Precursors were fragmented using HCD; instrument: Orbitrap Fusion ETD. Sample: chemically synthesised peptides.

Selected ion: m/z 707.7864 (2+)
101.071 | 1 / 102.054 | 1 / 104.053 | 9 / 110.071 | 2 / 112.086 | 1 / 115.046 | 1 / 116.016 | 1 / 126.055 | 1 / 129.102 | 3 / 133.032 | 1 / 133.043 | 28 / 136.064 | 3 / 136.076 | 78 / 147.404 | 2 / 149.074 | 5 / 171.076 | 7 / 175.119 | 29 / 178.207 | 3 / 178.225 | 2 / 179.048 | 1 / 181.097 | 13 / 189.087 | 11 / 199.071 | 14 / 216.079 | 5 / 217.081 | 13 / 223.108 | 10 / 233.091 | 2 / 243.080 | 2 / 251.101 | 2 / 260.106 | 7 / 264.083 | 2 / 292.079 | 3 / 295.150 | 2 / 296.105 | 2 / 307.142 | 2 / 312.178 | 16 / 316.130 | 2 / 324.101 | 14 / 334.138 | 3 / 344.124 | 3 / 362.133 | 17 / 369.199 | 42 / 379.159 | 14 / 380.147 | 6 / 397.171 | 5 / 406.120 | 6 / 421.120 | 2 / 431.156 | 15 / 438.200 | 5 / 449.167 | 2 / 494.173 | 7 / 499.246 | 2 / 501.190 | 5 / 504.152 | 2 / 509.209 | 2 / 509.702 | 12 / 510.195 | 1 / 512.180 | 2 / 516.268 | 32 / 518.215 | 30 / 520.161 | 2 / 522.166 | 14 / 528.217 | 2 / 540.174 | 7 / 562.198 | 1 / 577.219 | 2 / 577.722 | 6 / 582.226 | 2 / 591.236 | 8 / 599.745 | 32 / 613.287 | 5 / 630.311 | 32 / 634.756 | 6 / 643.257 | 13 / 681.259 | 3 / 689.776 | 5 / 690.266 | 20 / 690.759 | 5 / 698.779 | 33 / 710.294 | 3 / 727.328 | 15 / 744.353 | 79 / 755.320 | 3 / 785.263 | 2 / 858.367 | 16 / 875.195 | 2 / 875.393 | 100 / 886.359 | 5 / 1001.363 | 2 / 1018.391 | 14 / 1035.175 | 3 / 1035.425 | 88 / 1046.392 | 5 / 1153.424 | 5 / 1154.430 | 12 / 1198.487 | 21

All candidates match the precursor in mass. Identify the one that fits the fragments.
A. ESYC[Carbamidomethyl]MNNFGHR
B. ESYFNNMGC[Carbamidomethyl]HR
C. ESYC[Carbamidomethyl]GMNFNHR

Best fit: A

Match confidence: confident
Peak identities: a1 = 102.054; immonium M = 104.053; immonium H = 110.071; immonium R-17 = 112.086; immonium C(cam) = 133.043; immonium Y = 136.076; y1 = 175.119; a2 = 189.087; b2-18 = 199.071; b2 = 217.081; internal SY-28 = 223.108; internal SY-18 = 233.091; internal SY = 251.101; internal C[Carbamidomethyl]M-28 = 264.083; internal C[Carbamidomethyl]M = 292.079; y2-17 = 295.150; internal YC[Carbamidomethyl]-28 = 296.105; y5-17(2+) = 307.142; y2 = 312.178; internal YC[Carbamidomethyl] = 324.101; b3-18 = 362.133; y3 = 369.199; b3 = 380.147; internal C[Carbamidomethyl]MN = 406.120; y7(2+) = 438.200; y4-17 = 499.246; y8-17(2+) = 509.702; y8-17(2+) M+1 = 510.195; a4 = 512.180; y4 = 516.268; y8(2+) = 518.215; internal C[Carbamidomethyl]MNN = 520.161; b4-18 = 522.166; b4 = 540.174; y9-17(2+) = 591.236; y9(2+) = 599.745; y5-17 = 613.287; y5 = 630.311; y10-17(2+) = 634.756; y10(2+) = 643.257; precursor-18(2+) = 698.779; y6-17 = 727.328; y6 = 744.353; b6 = 785.263; y7-17 = 858.367; y7 = 875.393; y8-17 = 1018.391; y8 = 1035.425; y9 = 1198.487